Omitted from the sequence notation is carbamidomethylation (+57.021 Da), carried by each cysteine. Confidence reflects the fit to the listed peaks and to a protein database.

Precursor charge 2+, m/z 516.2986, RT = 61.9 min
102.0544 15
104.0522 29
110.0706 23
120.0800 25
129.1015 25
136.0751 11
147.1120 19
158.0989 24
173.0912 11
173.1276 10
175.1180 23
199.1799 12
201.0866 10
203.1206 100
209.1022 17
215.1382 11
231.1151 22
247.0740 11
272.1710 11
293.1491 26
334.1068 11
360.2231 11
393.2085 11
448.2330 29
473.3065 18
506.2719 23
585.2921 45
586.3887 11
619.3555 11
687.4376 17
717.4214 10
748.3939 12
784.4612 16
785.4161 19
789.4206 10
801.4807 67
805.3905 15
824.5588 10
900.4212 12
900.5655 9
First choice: MVNTLLNVK (almost certain)
Modified residues: none
Formula: C45H82N12O13S
Mass error: -1.8 ppm
Source protein: D-aminoacyl-tRNA deacylase 2 (DTD2, Q96FN9)
Position in protein: 60-68
Residues the ladder does not order: M1-V2, N7-V8
Ion assignments: [(104.0522, "imm. M"), (129.1015, "y1-H2O"), (147.1120, "y1"), (203.1206, "a2"), (231.1151, "b2"), (360.2231, "y3"), (473.3065, "y4"), (586.3887, "y5"), (687.4376, "y6"), (784.4612, "y7-NH3"), (801.4807, "y7")]

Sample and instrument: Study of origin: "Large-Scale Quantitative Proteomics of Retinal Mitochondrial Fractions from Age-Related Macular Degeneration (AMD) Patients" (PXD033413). Organism: Homo sapiens. Cleavage enzyme: trypsin. The instrument was Orbitrap Fusion Lumos.